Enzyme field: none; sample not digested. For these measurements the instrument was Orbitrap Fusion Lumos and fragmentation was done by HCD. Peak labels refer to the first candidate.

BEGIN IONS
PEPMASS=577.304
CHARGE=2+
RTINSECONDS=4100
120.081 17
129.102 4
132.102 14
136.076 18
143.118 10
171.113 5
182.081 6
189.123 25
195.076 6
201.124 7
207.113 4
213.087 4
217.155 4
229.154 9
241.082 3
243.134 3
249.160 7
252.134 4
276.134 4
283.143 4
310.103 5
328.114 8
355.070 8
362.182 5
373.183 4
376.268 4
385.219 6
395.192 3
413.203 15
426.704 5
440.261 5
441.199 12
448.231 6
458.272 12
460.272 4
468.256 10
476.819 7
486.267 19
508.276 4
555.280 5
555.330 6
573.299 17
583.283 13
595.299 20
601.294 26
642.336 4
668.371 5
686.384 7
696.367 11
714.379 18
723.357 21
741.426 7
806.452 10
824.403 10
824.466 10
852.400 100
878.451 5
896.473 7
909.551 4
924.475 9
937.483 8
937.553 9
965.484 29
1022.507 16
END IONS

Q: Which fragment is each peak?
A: 132.102: y1; 189.123: y2; 448.231: b3; 595.299: b4; 723.357: b5; 362.182: b5(2+); 852.400: b6; 426.704: b6(2+); 965.484: b7; 1022.507: b8; 171.113: y2-H2O; 824.403: a6; 937.483: a7; 243.134: int. EI; 276.134: int. FQ; 120.081: F immonium; 136.076: Y immonium

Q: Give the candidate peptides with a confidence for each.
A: {"RQYFQEIGL": "99%"}

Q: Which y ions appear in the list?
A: y1 and y2.

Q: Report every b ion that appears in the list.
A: b3, b4, b5, b6, b7 and b8.

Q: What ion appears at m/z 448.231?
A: Ion b3 is the peak at m/z 448.231: the first 3 residues (RQY), charge 1+.

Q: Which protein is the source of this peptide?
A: Polypeptide N-acetylgalactosaminyltransferase 18 (GALNT18, Q6P9A2), residues 338 to 346.